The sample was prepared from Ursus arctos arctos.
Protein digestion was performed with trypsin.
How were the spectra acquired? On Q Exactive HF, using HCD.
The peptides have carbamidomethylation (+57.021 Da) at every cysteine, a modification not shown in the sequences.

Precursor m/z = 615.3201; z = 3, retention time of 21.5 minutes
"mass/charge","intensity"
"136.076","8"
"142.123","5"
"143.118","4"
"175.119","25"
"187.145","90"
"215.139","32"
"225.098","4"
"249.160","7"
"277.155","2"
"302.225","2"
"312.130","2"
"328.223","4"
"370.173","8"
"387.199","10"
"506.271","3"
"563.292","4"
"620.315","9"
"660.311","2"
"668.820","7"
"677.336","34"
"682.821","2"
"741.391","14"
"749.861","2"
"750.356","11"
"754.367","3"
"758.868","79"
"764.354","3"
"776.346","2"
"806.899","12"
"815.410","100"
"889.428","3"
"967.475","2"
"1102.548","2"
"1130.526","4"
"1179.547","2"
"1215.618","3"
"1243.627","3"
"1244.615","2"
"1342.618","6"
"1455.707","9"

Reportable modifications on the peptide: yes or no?
None.

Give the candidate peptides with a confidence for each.
- TIIYNNNNRPSGIPDR [0.99]

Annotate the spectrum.
815.41 -> y14++, 187.15 -> a2+, 758.87 -> y13++, 677.34 -> y12++, 215.14 -> b2+, 175.12 -> y1+, 741.39 -> y7+, 806.90 -> y14-NH3++, 750.36 -> y13-NH3++, 387.20 -> y3+, 620.32 -> y11++, 136.08 -> imm. Y, 370.17 -> y3-NH3+, 249.16 -> internal IY-CO, 668.82 -> y12-NH3++, 563.29 -> y10++, 328.22 -> b3+, 506.27 -> y9++, 277.16 -> internal IY, 749.86 -> y13-H2O++

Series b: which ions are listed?
b2 and b3.